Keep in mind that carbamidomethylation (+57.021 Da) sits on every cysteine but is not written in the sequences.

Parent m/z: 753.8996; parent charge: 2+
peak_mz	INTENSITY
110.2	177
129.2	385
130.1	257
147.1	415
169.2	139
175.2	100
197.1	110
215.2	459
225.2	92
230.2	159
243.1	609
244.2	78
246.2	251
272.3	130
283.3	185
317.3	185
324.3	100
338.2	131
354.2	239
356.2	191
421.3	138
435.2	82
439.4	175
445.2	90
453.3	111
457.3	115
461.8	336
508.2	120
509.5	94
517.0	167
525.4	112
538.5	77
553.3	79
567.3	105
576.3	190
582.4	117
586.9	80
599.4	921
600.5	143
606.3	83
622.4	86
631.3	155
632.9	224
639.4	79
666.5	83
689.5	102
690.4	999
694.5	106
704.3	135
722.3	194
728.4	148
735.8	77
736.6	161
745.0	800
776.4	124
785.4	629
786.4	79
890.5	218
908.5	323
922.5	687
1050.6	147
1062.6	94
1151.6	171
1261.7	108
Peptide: ELLTQHGEPGQAVK (99%)
Modifications: none
Formula: C65H107N19O22
Monoisotopic mass: 1505.7838 Da
Error: +0.6 ppm
Explained intensity: 67%
Cleavages seen: 12 of 13
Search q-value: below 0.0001
Labelled peaks:
ion	m/z
y6	599.4
prec-H2O²⁺	745.0
y9	922.5
y8	785.4
b2	243.1
a2	215.2
y1	147.1
y1-H2O	129.2
y9²⁺	461.8
b8	908.5
y2	246.2
y12²⁺	632.9
b8-H2O	890.5
b6	722.3
b3	356.2
y11²⁺	576.3
y3	317.3
imm(H)	110.2
y11	1151.6
b12²⁺	631.3
y7	728.4
y10	1050.6
y6 isotope	600.5
b6-H2O	704.3
b3-H2O	338.2
y6-NH3	582.4
b4	457.3
b12	1261.7
b5-H2O	567.3
y13²⁺	689.5
b10	1062.6
b2-H2O	225.2
y4	445.2
b11-H2O²⁺	586.9
y8 isotope	786.4

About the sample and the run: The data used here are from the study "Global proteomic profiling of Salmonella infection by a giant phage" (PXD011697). Cells pelleted, boiled in SDS buffer, separated on 12% SDS-PAGE, each lane cut into six slices, reduced (TCEP), alkylated (iodoacetamide), trypsin digested in gel; HPLC-ESI-MS/MS on Orbitrap Fusion Lumos. Digestion of the proteins employed trypsin. Analysis was carried out on Orbitrap Fusion Lumos. Fragment masses are of low resolution, good to about 0.5 m/z.